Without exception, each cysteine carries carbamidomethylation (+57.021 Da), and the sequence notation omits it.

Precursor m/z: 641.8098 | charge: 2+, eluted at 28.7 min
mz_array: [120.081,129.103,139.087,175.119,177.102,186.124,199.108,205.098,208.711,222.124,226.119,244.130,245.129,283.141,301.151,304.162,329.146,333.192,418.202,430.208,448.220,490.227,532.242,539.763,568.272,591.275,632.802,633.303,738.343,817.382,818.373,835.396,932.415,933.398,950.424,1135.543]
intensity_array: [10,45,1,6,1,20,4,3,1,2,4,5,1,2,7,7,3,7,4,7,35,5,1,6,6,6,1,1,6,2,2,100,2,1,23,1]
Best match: FGKDPFTGEER - confident
Formula: C57H83N15O19
Calculated mass: 1281.5990 Da
Fragment ions:
120.081	imm F
175.119	y1
177.102	a2
186.124	internal GK
205.098	b2
244.130	internal KD
245.129	internal PF
301.151	internal GKD
304.162	y2
333.192	b3
418.202	y7^2
430.208	b4-H2O
448.220	b4
490.227	y4
532.242	internal PFTGE
539.763	y9^2
568.272	y10^2
591.275	y5
632.802	parent-H2O^2
633.303	parent-H2O^2 13C
738.343	y6
817.382	y7-H2O
818.373	y7-NH3
835.396	y7
932.415	y8-H2O
933.398	y8-NH3
950.424	y8
1135.543	y10

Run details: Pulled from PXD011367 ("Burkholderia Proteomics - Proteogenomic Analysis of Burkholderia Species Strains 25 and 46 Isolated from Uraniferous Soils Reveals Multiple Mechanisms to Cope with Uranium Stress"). The sample under study is from Burkholderia sp. H5.7(2011). Sample conditions: strain: SRS-46; genome: SAMN08567954; material: cells; treatment: untreated (no uranium); dose: 0 µM uranium; time: 1 day; medium: 4 M medium with 0.04% yeast extract. The protease used was trypsin. Recorded on Q Exactive.